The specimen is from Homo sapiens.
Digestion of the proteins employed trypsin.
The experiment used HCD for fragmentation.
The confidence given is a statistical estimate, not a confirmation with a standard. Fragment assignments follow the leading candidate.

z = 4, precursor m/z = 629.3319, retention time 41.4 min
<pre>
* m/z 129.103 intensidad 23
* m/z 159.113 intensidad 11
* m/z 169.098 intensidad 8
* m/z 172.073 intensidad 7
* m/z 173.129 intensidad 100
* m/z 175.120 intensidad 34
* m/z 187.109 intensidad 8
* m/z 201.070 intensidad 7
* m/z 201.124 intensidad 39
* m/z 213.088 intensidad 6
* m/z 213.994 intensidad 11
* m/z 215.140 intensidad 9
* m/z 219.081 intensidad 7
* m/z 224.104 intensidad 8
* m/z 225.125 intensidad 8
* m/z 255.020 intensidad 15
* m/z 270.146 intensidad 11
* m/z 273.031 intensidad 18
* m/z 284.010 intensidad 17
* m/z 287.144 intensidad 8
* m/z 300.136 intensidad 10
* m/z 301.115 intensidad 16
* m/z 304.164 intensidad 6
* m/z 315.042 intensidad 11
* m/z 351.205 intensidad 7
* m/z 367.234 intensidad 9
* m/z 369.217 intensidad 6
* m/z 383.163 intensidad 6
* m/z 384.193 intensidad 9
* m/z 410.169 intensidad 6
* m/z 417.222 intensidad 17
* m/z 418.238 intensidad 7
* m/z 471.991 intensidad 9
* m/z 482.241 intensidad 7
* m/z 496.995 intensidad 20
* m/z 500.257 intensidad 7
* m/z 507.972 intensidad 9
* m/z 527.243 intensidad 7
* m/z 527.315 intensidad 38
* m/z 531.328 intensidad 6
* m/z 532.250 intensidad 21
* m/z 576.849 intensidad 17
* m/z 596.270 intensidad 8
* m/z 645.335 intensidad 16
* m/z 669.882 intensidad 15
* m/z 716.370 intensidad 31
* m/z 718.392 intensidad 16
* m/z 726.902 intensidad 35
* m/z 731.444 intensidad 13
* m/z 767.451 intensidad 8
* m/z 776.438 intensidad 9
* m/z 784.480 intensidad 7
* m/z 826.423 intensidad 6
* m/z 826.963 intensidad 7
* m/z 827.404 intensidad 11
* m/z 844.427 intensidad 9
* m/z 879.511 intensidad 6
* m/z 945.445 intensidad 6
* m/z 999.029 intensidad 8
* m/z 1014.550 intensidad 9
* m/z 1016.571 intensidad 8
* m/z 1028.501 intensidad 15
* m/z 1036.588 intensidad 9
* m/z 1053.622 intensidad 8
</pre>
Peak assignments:
- 175.12: y1+ +R
- 304.16: y2+ +E
- 784.48: y6+
- 1053.62: y9+ +PAT
- 527.32: y9++
- 576.85: y10++ +V
- 669.88: y12++ +GE
- 726.90: y13++ +N
- 776.44: y14++ +V
- 826.96: y15++ +T
- 999.03: y19++
- 201.12: b2+ +SL
- 767.45: y6-NH3+
- 1036.59: y9-NH3+
- 718.39: y13-NH3++
- 500.26: b5-H2O+
- 945.45: b10-H2O+
- 173.13: a2+
- 159.11: int SV-CO
- 169.10: int PA
- 172.07: int NG
- 187.11: int SV
- 201.07: int MS-H2O
- 219.08: int MS
- 270.15: int PAT
- 301.12: int NGE
- 369.22: int VPAT
Top candidate: SLMSVSGAETVNGEVPATPVKRER
Match confidence: fairly confident
Intensity explained: 52%; Bond coverage: 11 of 23; Taxon: Homo sapiens; Measured neutral mass: 2513.298 Da; Residues whose order the peaks leave open: S1-L2, M3-V5, S6-E9, G13-E14, P16-T18, P19-R22